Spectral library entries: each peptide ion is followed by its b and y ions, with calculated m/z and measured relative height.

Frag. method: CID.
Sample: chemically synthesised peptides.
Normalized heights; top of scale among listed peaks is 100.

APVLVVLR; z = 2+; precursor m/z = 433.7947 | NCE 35
398.276 ... 100 [y7++]
486.340 ... 83 [y4]
599.424 ... 74 [y5]
698.492 ... 46 [y6]
387.271 ... 40 [y3]
381.250 ... 30 [b4]
268.166 ... 25 [b3]
169.097 ... 21 [b2]
480.318 ... 18 [b5]
349.750 ... 11 [y6++]
288.203 ... 10 [y2]
579.386 ... 6 [b6]
175.119 ... 4 [y1]
692.471 ... 4 [b7]
795.545 ... 2 [y7]

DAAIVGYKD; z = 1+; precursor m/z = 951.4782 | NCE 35
482.225 ... 100 [y4]
581.293 ... 100 [y5]
836.451 ... 92 [y8]
690.346 ... 66 [b7]
527.282 ... 35 [b6]
765.414 ... 31 [y7]
694.377 ... 27 [y6]
371.193 ... 19 [b4]
425.203 ... 18 [y3]
470.261 ... 17 [b5]
818.441 ... 9 [b8]

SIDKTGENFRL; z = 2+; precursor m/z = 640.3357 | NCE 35
574.788 ... 100 [b10++]
836.426 ... 79 [y7]
735.378 ... 57 [y6]
540.278 ... 52 [y9++]
482.764 ... 35 [y8++]
444.245 ... 34 [b4]
549.314 ... 18 [y4]
545.293 ... 17 [b5]
1079.548 ... 17 [y9]
596.820 ... 11 [y10++]
964.521 ... 9 [y8]
731.357 ... 7 [b7]
602.314 ... 6 [b6]
678.357 ... 6 [y5]
288.203 ... 5 [y2]
316.150 ... 5 [b3]
435.271 ... 5 [y3]
992.468 ... 4 [b9]
201.123 ... 3 [b2]
423.204 ... 2 [b8++]
496.738 ... 2 [b9++]
845.400 ... 2 [b8]
418.717 ... 1 [y7++]

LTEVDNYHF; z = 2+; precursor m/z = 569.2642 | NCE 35
923.389 ... 100 [y7]
695.278 ... 62 [y5]
794.347 ... 51 [y6]
215.139 ... 29 [b2]
486.725 ... 18 [b8++]
512.722 ... 18 [y8++]
443.250 ... 16 [b4]
580.251 ... 16 [y4]
344.182 ... 15 [b3]
558.277 ... 12 [b5]
466.208 ... 11 [y3]
1024.437 ... 11 [y8]
462.198 ... 10 [y7++]
303.145 ... 8 [y2]
672.320 ... 3 [b6]
835.383 ... 3 [b7]
972.442 ... 3 [b8]
166.086 ... 2 [y1]
397.677 ... 2 [y6++]
348.143 ... 1 [y5++]

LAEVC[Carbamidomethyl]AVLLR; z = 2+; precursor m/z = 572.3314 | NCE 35
731.423 ... 100 [y6]
401.287 ... 62 [y3]
830.492 ... 47 [y7]
959.534 ... 39 [y8]
288.203 ... 27 [y2]
314.171 ... 27 [b3]
743.376 ... 27 [b7]
500.355 ... 26 [y4]
413.239 ... 24 [b4]
480.271 ... 23 [y8++]
856.460 ... 18 [b8]
185.128 ... 16 [b2]
969.544 ... 13 [b9]
644.307 ... 12 [b6]
175.119 ... 7 [y1]
515.789 ... 6 [y9++]
366.215 ... 5 [y6++]
1030.571 ... 5 [y9]
415.749 ... 3 [y7++]
286.200 ... 2 [y5++]

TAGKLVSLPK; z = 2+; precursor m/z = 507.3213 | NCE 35
656.434 ... 100 [y6]
421.279 ... 93 [y8++]
244.166 ... 78 [y2]
770.477 ... 63 [b8]
841.551 ... 54 [y8]
543.350 ... 51 [y5]
657.393 ... 38 [b7]
444.282 ... 34 [y4]
456.797 ... 33 [y9++]
570.361 ... 26 [b6]
471.293 ... 23 [b5]
358.208 ... 13 [b4]
392.768 ... 13 [y7++]
173.092 ... 11 [b2]
357.250 ... 10 [y3]
784.529 ... 9 [y7]
230.114 ... 4 [b3]
867.530 ... 4 [b9]
147.113 ... 3 [y1]
385.742 ... 3 [b8++]
434.269 ... 3 [b9++]
912.588 ... 1 [y9]

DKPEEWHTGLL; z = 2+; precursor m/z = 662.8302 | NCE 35
1081.531 ... 100 [y9]
605.317 ... 44 [y10++]
597.283 ... 38 [b10++]
541.269 ... 32 [y9++]
540.314 ... 22 [y5]
922.405 ... 16 [b7]
726.393 ... 14 [y6]
599.267 ... 8 [b5]
855.436 ... 7 [y7]
244.129 ... 6 [b2]
512.230 ... 6 [b8++]
785.346 ... 6 [b6]
403.255 ... 4 [y4]
984.479 ... 4 [y8]
1023.453 ... 4 [b8]
461.706 ... 3 [b7++]
1080.474 ... 3 [b9]
245.186 ... 2 [y2]
470.225 ... 2 [b4]

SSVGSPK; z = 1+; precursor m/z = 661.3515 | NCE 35
244.166 ... 100 [y2]
487.287 ... 30 [y5]
388.219 ... 20 [y4]
331.198 ... 18 [y3]
418.193 ... 9 [b5]
574.320 ... 7 [y6]
515.246 ... 5 [b6]
274.140 ... 1 [b3]

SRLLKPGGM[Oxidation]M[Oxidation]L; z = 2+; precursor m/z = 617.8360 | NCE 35
598.404 ... 100 [b5]
637.268 ... 64 [y6]
470.309 ... 20 [b4]
552.289 ... 12 [b10++]
765.363 ... 10 [y7]
574.320 ... 7 [y10++]
244.140 ... 4 [b2]
478.771 ... 4 [b9++]
540.216 ... 4 [y5]
357.224 ... 3 [b3]
426.173 ... 3 [y3]
809.499 ... 3 [b8]
991.531 ... 3 [y9]
279.137 ... 2 [y2]
695.456 ... 2 [b6]
878.447 ... 2 [y8]
956.535 ... 2 [b9]
405.253 ... 1 [b8++]
752.478 ... 1 [b7]

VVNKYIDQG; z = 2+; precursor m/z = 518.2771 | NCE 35
837.410 ... 100 [y7]
717.429 ... 66 [b6]
480.761 ... 61 [b8++]
319.125 ... 33 [y3]
199.144 ... 32 [b2]
832.456 ... 21 [b7]
595.272 ... 13 [y5]
441.282 ... 11 [b4]
416.732 ... 9 [b7++]
723.367 ... 9 [y6]
604.345 ... 8 [b5]
204.098 ... 6 [y2]
313.187 ... 6 [b3]
432.209 ... 6 [y4]
468.743 ... 5 [y8++]
936.479 ... 3 [y8]
419.209 ... 2 [y7++]

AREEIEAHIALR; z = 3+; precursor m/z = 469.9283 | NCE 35
340.714 ... 100 [y6++]
359.240 ... 83 [y3]
799.394 ... 73 [b7]
728.357 ... 72 [b6]
305.195 ... 58 [y5++]
609.383 ... 28 [y5]
525.272 ... 27 [b9++]
486.231 ... 21 [b4]
560.791 ... 21 [b10++]
461.777 ... 20 [y8++]
175.119 ... 19 [y1]
599.315 ... 14 [b5]
680.420 ... 13 [y6]
288.203 ... 7 [y2]
617.333 ... 6 [b11++]
405.235 ... 5 [y7++]
472.324 ... 5 [y4]
526.298 ... 5 [y9++]
590.820 ... 5 [y10++]
228.146 ... 4 [b2]
364.682 ... 4 [b6++]
936.453 ... 4 [b8]
243.619 ... 3 [b4++]
357.188 ... 3 [b3]
809.463 ... 3 [y7]
300.161 ... 2 [b5++]
400.201 ... 2 [b7++]

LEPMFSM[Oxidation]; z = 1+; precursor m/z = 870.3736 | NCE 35
628.247 ... 100 [y5]
618.296 ... 10 [b5]
705.328 ... 7 [b6]
400.154 ... 5 [y3]

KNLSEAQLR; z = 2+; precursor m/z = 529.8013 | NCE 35
930.500 ... 100 [y8]
703.373 ... 66 [y6]
816.457 ... 53 [y7]
487.299 ... 24 [y4]
616.341 ... 22 [y5]
416.262 ... 7 [y3]
175.119 ... 6 [y1]
884.484 ... 6 [b8]
356.229 ... 5 [b3]
408.732 ... 5 [y7++]
243.145 ... 4 [b2]
288.203 ... 4 [y2]
572.304 ... 4 [b5]
443.261 ... 3 [b4]
643.341 ... 3 [b6]
771.400 ... 3 [b7]
322.174 ... 2 [b6++]
465.754 ... 2 [y8++]

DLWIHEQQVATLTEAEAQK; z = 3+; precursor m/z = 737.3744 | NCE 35
708.870 ... 100 [y13++]
776.378 ... 70 [y7]
868.436 ... 61 [b15++]
1032.505 ... 44 [b18++]
661.330 ... 40 [b11++]
768.396 ... 37 [b13++]
475.251 ... 36 [y4]
546.288 ... 31 [y5]
675.331 ... 31 [y6]
610.807 ... 28 [b10++]
932.957 ... 28 [b16++]
832.918 ... 27 [b14++]
575.288 ... 26 [b9++]
717.872 ... 22 [b12++]
889.463 ... 16 [y8]
990.510 ... 15 [y9]
525.754 ... 12 [b8++]
968.476 ... 11 [b17++]
991.503 ... 11 [y17++]
1149.569 ... 9 [b9]
346.208 ... 8 [y3]
1050.500 ... 7 [b8]
1061.547 ... 7 [y10]
1220.606 ... 7 [b10]
528.282 ... 5 [b4]
495.759 ... 4 [y9++]
922.442 ... 4 [b7]
665.341 ... 3 [b5]
1321.654 ... 3 [b11]
275.171 ... 2 [y2]
415.198 ... 2 [b3]
445.235 ... 2 [y8++]
531.277 ... 2 [y10++]
644.841 ... 2 [y12++]
794.383 ... 2 [b6]
1434.738 ... 2 [b12]
461.725 ... 1 [b7++]
898.463 ... 1 [y16++]